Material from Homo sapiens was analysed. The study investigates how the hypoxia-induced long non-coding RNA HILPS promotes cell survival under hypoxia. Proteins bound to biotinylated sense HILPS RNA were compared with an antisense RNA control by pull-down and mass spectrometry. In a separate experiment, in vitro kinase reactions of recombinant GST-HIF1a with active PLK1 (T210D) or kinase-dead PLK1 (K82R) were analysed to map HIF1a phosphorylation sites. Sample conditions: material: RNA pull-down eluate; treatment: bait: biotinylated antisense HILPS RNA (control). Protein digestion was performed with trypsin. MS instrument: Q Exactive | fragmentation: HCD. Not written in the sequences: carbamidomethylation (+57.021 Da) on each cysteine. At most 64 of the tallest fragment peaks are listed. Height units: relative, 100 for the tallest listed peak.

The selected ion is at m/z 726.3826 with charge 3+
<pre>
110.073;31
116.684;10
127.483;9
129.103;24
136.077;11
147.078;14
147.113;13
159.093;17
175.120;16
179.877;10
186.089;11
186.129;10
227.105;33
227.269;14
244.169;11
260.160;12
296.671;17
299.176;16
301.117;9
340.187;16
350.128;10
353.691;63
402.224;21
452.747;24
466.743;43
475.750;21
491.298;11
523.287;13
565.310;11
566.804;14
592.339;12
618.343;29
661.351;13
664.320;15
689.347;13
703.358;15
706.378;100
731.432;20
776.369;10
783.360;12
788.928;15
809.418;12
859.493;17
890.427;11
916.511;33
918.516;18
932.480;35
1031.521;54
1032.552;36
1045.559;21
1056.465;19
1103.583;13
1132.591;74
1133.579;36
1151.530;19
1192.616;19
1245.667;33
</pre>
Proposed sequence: unidentified
Precursor neutral mass: 2176.126 Da